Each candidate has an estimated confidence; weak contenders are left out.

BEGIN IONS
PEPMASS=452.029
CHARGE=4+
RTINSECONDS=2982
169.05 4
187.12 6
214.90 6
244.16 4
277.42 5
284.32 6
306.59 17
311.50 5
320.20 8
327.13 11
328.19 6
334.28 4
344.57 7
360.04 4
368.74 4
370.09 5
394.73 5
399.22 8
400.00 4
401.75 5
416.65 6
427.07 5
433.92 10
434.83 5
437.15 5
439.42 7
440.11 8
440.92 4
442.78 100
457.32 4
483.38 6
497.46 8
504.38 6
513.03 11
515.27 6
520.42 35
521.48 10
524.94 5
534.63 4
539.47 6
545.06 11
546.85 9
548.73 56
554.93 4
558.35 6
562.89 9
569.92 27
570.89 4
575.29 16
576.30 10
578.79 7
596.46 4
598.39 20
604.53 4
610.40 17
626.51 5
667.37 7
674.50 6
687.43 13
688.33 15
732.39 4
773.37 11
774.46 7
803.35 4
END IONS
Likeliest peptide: [Carbamidomethyl]-ATKVPLVAEKPLKEPK (uncertain); or ATK[Carbamidomethyl]VPLVAEKPLKEPK (outside chance)
Measured neutral mass: 1804.087 Da
Ion assignments for the first candidate: 244.16 is y_2; 520.42 is y_9++; 569.92 is y_10++; 626.51 is y_11++; 457.32 is b_4; 667.37 is b_6; 440.11 is b_4-NH3

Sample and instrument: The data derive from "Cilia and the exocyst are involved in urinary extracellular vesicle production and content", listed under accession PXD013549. Sample from Canis lupus familiaris. Conditions of this sample: strain: MDCK; material: extracellular vesicles from conditioned medium; medium: MEM with 5% exosome-depleted FBS; extract: ultracentrifugation pellet, tryptic digest. The digesting enzyme was trypsin. Data were collected on LTQ Orbitrap Elite. Fragment m/z values are accurate only to about 0.5.